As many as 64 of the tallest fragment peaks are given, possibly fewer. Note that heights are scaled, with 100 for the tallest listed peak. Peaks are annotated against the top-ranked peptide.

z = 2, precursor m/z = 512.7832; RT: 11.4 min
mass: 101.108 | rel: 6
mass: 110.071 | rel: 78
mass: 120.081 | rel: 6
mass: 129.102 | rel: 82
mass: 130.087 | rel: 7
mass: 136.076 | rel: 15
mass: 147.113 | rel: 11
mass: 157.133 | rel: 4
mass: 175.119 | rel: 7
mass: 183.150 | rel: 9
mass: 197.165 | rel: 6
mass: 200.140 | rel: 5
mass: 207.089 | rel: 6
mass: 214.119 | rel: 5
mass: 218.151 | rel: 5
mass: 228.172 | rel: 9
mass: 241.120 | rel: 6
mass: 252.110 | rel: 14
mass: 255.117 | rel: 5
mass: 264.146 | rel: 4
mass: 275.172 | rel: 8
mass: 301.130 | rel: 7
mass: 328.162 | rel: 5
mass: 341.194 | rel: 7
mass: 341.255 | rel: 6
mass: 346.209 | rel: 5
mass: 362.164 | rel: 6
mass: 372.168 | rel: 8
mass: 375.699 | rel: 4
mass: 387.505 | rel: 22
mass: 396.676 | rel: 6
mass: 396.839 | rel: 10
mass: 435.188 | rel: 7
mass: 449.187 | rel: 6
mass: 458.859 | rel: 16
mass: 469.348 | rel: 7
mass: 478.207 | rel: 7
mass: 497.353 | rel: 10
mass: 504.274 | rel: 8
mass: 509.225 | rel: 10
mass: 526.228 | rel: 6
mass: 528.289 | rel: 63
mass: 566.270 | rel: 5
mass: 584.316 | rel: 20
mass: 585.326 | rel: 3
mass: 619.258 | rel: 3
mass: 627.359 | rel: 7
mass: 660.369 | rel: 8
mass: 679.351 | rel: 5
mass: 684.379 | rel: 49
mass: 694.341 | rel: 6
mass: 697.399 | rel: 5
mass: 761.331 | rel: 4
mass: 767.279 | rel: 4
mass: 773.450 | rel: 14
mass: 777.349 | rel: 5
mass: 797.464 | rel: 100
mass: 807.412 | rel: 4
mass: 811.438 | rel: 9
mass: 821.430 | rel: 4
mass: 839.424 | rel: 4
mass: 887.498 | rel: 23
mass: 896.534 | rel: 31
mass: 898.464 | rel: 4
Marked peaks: 147.11: y1 +K | 218.15: y2 +A | 275.17: y3 +G | 346.21: y4 +A | 660.37: y7 +SNL | 773.45: y8 +L | 887.50: y9 +N | 252.11: b2 +HN | 566.27: b5 +LSN | 679.35: b6 +L | 375.70: b7++ +A | 807.41: b8 +G | 129.10: y1-H2O | 130.09: y1-NH3 | 200.14: y2-H2O | 504.27: p-NH3++ | 101.11: imm K | 110.07: imm H
Best match: HNLSNLAGAK
Est. probability: 99%
Formula: C43H73N15O14 | Monoisotopic mass: 1023.5461 Da | Share of listed intensity explained: 35% | Source protein: UDP-N-acetylmuramate--L-alanine ligase (Celly_2122, F0REG8) | Protein positions: 272-281 | Taxon: Cellulophaga lytica | Neutral mass: 1023.552 Da | Order taken from the database: S4-N5
Likely also present: KVIGVPAGQR, 2+, precursor 512.82. Ions: 175.12: y1 | 228.17: b2 | 341.26: b3 | 528.29: y5 | 627.36: y6 | 684.38: y7 | 797.46: y8 | 896.53: y9

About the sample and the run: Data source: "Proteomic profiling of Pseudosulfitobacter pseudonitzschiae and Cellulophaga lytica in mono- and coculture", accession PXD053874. Species listed for the study: Cellulophaga lytica and Pseudosulfitobacter pseudonitzschiae. The sample: material: cells from agar colonies; medium: RMAR agar (1.2% agar). Enzyme used for proteolysis: trypsin. The measurements used Orbitrap Exploris 480 as the mass spectrometer and HCD for fragmentation.